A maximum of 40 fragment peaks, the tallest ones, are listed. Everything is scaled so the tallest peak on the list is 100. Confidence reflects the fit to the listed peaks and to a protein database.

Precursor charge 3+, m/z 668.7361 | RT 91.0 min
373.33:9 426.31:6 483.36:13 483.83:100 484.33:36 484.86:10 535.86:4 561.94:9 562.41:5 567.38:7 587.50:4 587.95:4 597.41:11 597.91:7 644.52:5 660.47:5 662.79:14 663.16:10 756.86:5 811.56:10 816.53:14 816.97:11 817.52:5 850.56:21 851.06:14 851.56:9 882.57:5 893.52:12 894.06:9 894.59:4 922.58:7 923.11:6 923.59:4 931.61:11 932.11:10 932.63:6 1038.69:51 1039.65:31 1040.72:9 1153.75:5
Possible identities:
1) (itraq8)-NK(itraq8)N(deam)GVAPIIDVVR (tentative)
Measured neutral mass: 2003.186 Da
Peak assignments: y_3 = 373.33; y_7 = 811.56; y_8 = 882.57; y_10 = 1038.69; y_11 = 1153.75; b_2++ = 426.31; b_3++ = 483.83; b_5++ = 561.94; b_6++ = 597.41; b_10++ = 816.53; prec-H2O+++ = 662.79; y_10 13C = 1039.65

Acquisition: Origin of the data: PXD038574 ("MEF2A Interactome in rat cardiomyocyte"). The sample material stems from Rattus norvegicus. Digestion of the proteins employed trypsin. The instrument in this experiment was Orbitrap Fusion; ions were fragmented by CID. Fragment masses are of low resolution, good to about 0.5 m/z.